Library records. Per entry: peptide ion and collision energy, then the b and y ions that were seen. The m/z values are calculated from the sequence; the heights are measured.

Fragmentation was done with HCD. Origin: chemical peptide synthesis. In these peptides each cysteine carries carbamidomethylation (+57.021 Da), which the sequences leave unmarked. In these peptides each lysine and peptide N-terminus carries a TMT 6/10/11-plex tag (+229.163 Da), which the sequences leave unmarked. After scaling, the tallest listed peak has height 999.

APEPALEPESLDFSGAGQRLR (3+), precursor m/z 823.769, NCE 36
496.28 (999) [y9^2],
937.52 (430) [b7],
766.89 (420) [y14^2],
301.21 (390) [b1],
1085.05 (340) [y20^2],
695.39 (310) [b5],
972.00 (280) [y18^2],
527.30 (270) [b3],
991.54 (200) [y9],
808.48 (190) [b6],
175.12 (140) [y1],
653.85 (120) [y12^2],
1478.76 (120) [b12],
553.79 (100) [y10^2],
1106.57 (60) [y10],
1532.78 (60) [y14],
844.47 (50) [y8],
1148.09 (50) [b20^2],
288.20 (40) [y2],
422.74 (40) [y8^2],
1091.55 (40) [b19^2],
1163.61 (40) [b9],
379.23 (30) [y7^2],
610.33 (30) [y11^2],
757.44 (30) [y7],
831.42 (30) [y15^2],
887.96 (30) [y16^2],
1250.65 (30) [b10],
1306.69 (30) [y12],
629.38 (20) [y5],
923.48 (20) [y17^2],
1036.52 (20) [y19^2],
315.20 (10) [y5^2],
350.71 (10) [y6^2],
398.26 (10) [b2],
624.36 (10) [b4],
1219.65 (10) [y11],
1363.73 (10) [b11]

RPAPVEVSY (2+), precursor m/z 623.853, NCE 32
440.27 (999) [b6^2],
879.52 (619) [b6],
489.80 (480) [b7^2],
533.32 (430) [b8^2],
269.11 (280) [y2],
182.08 (180) [y1],
978.59 (170) [b7],
386.27 (80) [b1],
375.74 (70) [b5^2],
750.48 (70) [b5],
1065.63 (50) [b8],
554.36 (40) [b3],
326.21 (30) [b4^2],
861.44 (30) [y8],
368.18 (20) [y3],
693.35 (20) [y6]

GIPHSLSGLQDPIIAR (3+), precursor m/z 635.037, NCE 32
634.39 (999) [b4],
569.38 (340) [y5],
361.21 (260) [b5^2],
317.70 (160) [b4^2],
1069.60 (160) [y10],
400.28 (130) [b2],
489.78 (110) [b8^2],
812.46 (110) [y7],
667.87 (90) [b11^2],
982.57 (90) [y9],
461.27 (70) [b7^2],
684.40 (70) [y6],
175.12 (60) [y1],
417.76 (50) [b6^2],
546.32 (50) [b9^2],
610.35 (50) [b10^2],
497.33 (40) [b3],
925.55 (40) [y8],
1182.68 (40) [y11],
1269.72 (40) [y12],
246.16 (20) [y2],
721.42 (20) [b5],
772.94 (20) [b13^2],
359.24 (10) [y3],
978.56 (10) [b8]

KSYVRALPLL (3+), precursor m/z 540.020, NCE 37
638.91 (999) [b7^2],
546.85 (947) [b5^2],
342.24 (736) [y3],
419.27 (684) [b3^2],
468.80 (684) [b4^2],
582.37 (684) [b6^2],
132.10 (578) [y1],
687.44 (473) [b8^2],
294.22 (368) [b1^2],
743.98 (368) [b9^2],
1031.62 (368) [y9],
337.73 (263) [b2^2],
245.19 (210) [y2],
682.46 (105) [y6],
781.53 (105) [y7],
944.59 (105) [y8]

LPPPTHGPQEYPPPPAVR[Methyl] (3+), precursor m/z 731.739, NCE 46
343.25 (999) [b1],
189.13 (330) [y1],
747.45 (260) [y7],
440.31 (200) [b2],
650.40 (160) [y6],
553.35 (150) [y5],
456.29 (90) [y4],
735.46 (90) [b5],
277.18 (60) [y5^2],
465.27 (60) [b7^2],
910.51 (40) [y8],
325.70 (30) [y6^2],
436.76 (30) [b6^2],
577.83 (30) [b9^2],
642.35 (30) [b10^2],
288.20 (20) [y2],
359.24 (20) [y3],
228.65 (10) [y4^2],
723.88 (10) [b11^2],
872.52 (10) [b6],
1039.56 (10) [y9],
1264.67 (10) [y11],
1321.69 (10) [y12]

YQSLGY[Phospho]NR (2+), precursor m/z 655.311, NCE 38
175.12 (999) [y1],
393.23 (919) [b1],
608.32 (859) [b3],
778.43 (759) [b5],
521.29 (739) [b2],
721.41 (559) [b4],
789.33 (559) [y6],
1135.50 (460) [b7],
589.21 (390) [y4],
702.30 (320) [y5],
1021.46 (220) [b6],
289.16 (100) [y2],
532.19 (70) [y3],
917.39 (70) [y7]

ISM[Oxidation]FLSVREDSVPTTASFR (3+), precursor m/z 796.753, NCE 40
779.40 (999) [y7],
965.51 (891) [y9],
175.12 (722) [y1],
343.25 (457) [b1],
724.39 (361) [b4],
1209.57 (253) [y11],
430.29 (217) [b2],
906.47 (193) [y16^2],
1080.53 (193) [y10],
878.47 (180) [y8],
682.35 (132) [y6],
480.26 (120) [y4],
581.30 (120) [y5],
322.19 (108) [y2],
805.43 (108) [b12^2],
577.32 (96) [b3],
732.88 (96) [y13^2],
409.22 (84) [y3],
683.34 (84) [y12^2],
755.89 (72) [b11^2],
390.21 (60) [y7^2],
832.93 (60) [y15^2],
837.47 (60) [b5],
924.51 (60) [b6],
904.48 (48) [b14^2],
1023.57 (24) [b7],
605.29 (12) [y11^2]

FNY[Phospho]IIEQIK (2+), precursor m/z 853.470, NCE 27
376.28 (999) [y1],
617.42 (390) [y3],
1330.66 (360) [b8],
377.24 (350) [b1],
489.36 (290) [y2],
746.46 (220) [y4],
859.55 (220) [y5],
960.48 (210) [b5],
847.40 (160) [b4],
1089.52 (160) [b6],
491.28 (150) [b2],
734.31 (130) [b3],
1217.58 (130) [b7],
1329.70 (130) [y8],
972.63 (90) [y6]

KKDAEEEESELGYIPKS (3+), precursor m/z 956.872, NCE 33
560.36 (999) [y3],
932.00 (480) [b10^2],
530.36 (423) [b3^2],
1017.05 (327) [b12^2],
988.54 (288) [b11^2],
1098.59 (288) [b13^2],
823.96 (230) [b8^2],
893.53 (230) [y6],
1155.13 (230) [b14^2],
673.44 (173) [y4],
759.44 (115) [b7^2],
867.48 (115) [b9^2],
630.40 (96) [b5^2],
694.92 (96) [b6^2],
1006.61 (96) [y7],
836.51 (77) [y5],
1222.69 (58) [y9],
565.88 (38) [b4^2],
587.43 (38) [b1],
1059.71 (38) [b3],
280.68 (19) [y3^2],
463.31 (19) [y2],
472.85 (19) [b2^2],
1135.66 (19) [y8],
1141.59 (19) [y16^2],
1351.73 (19) [y10]

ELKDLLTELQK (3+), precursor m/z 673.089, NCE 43
472.79 (999) [b4^2],
376.28 (270) [y1],
529.34 (250) [b5^2],
504.33 (200) [y2],
359.21 (180) [b1],
585.88 (160) [b6^2],
472.30 (150) [b2],
617.42 (150) [y3],
700.92 (150) [b8^2],
847.51 (110) [y5],
636.40 (90) [b7^2],
746.46 (70) [y4],
944.58 (70) [b4],
960.59 (50) [y6],
1073.68 (50) [y7],
415.28 (40) [b3^2],
757.47 (30) [b9^2],
1057.67 (30) [b5],
773.48 (20) [y9^2],
821.49 (20) [b10^2],
829.55 (20) [b3],
830.03 (20) [y10^2],
1170.75 (20) [b6],
1188.70 (20) [y8]

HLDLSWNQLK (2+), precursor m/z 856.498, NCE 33
595.34 (999) [b3],
367.23 (709) [b1],
376.28 (679) [y1],
1117.66 (619) [y7],
1345.77 (380) [y9],
1004.57 (370) [y6],
1232.68 (350) [y8],
480.31 (300) [b2],
489.36 (270) [y2],
708.42 (270) [b4],
731.46 (250) [y4],
917.54 (230) [y5],
795.46 (210) [b5],
1223.64 (180) [b8],
1095.58 (100) [b7],
1336.72 (100) [b9],
981.54 (90) [b6],
617.42 (80) [y3]